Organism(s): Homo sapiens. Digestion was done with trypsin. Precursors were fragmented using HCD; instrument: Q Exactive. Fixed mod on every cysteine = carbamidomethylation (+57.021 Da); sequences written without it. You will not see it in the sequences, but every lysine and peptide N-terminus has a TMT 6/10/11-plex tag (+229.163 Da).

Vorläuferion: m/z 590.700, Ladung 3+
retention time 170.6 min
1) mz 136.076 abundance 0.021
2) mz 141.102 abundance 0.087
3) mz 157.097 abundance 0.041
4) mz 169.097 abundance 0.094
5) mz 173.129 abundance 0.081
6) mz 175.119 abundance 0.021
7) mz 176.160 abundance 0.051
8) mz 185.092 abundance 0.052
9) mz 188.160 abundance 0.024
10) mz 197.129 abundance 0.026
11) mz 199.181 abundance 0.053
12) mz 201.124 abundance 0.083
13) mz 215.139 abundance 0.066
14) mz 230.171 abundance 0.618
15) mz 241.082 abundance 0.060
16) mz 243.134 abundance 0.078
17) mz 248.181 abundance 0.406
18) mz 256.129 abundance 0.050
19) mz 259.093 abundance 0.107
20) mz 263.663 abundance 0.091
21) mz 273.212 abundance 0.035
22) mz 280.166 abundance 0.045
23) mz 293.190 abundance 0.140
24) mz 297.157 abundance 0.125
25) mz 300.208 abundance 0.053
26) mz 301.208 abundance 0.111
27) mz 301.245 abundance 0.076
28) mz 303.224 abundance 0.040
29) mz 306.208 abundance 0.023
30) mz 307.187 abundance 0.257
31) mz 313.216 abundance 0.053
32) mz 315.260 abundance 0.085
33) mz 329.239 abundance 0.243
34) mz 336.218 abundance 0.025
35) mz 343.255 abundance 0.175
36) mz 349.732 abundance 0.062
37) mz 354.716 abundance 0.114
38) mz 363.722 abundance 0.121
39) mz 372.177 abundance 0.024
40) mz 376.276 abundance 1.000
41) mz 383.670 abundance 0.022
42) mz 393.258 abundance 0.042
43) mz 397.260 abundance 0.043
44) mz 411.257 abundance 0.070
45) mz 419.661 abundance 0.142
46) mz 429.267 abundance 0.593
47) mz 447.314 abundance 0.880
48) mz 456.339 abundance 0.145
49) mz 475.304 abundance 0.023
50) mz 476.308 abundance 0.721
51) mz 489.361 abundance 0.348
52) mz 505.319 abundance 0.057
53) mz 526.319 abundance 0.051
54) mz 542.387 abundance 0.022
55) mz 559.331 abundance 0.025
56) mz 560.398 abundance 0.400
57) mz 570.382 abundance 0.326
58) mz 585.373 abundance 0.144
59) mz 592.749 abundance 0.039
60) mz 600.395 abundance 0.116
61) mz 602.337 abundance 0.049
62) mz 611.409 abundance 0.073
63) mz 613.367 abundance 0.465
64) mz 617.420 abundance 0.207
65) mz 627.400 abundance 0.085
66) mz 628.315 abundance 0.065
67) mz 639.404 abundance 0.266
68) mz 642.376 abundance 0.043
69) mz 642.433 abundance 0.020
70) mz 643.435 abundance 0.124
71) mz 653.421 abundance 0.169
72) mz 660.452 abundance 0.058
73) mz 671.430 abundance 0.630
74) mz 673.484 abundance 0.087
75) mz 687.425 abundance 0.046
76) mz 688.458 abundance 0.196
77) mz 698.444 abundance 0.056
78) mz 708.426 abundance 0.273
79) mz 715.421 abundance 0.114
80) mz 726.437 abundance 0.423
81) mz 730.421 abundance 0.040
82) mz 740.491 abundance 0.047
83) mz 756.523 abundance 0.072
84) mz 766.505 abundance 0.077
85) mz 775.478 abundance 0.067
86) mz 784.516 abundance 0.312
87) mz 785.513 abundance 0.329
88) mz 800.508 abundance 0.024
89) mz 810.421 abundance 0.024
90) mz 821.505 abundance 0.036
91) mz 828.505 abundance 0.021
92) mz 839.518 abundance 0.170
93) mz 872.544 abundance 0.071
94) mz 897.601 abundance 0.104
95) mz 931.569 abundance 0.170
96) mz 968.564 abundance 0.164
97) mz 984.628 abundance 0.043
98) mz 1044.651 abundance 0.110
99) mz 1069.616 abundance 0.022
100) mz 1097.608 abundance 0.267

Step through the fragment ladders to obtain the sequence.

The precursor at m/z 590.700, charge 3+, has a neutral mass of 1769.078 Da.

With water plus a proton (19.018) as the starting point, the y ladder from the C-terminus reads:
y1 376.276: +357.258 = K(+229.16)
y2 447.314: +71.038 = A
y3 560.398: +113.084 = L/I
y4 673.484: +113.086 = L/I
y6 931.569: +258.085 = tentatively E + E
y7 1044.651: +113.082 = L/I
Between the last y ion and the whole peptide (MH+): 725.43 = a gap (residues unknown)

Reading from the N-terminal end, the b series starts at a proton (1.007):
b1 301.208: +300.201 = A with the terminal +229.16
b2 429.267: +128.059 = Q
b3 526.319: +97.052 = P
b4 639.404: +113.085 = L/I
b5 726.437: +87.033 = S
b6 839.518: +113.081 = L/I
b7 968.564: +129.046 = E
b8 1097.608: +129.044 = E

The assignment is AQPLSLEELLAK, and calculation gives its mass as 1769.070 Da. The mass differences alone cannot distinguish L from I.

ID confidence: secure, 99%
Fragment matches: 230.17 (tag ion), 273.21 (a1), 301.21 (b1), 372.18 (int(LEE)), 376.28 (y1), 411.26 (b2-H2O), 429.27 (b2), 447.31 (y2), 526.32 (b3), 542.39 (y3-H2O), 560.40 (y3), 611.41 (a4), 639.40 (b4), 673.48 (y4), 698.44 (a5), 708.43 (b5-H2O), 726.44 (b5), 784.52 (y5-H2O), 821.51 (b6-H2O), 839.52 (b6), 931.57 (y6), 968.56 (b7), 1044.65 (y7), 1069.62 (a8), 1097.61 (b8)